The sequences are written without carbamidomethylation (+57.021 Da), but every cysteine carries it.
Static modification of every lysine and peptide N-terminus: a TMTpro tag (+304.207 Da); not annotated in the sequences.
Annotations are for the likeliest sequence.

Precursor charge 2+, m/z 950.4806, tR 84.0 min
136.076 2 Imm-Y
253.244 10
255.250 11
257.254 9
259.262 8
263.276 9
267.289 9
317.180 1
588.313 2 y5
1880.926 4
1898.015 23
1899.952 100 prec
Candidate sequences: {"QVTQSYWDTNPTR": "60%"}

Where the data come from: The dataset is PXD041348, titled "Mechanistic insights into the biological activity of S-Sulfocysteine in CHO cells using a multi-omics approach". Organism of origin: Cricetulus griseus. Recorded for this sample: run type: fraction series; strain: CHO-K1 GS; material: cells; extract: tryptic peptides, high pH reversed-phase fraction; fraction: fraction 3. Digested with trypsin. Measurements were performed with timsTOF Pro as the instrument.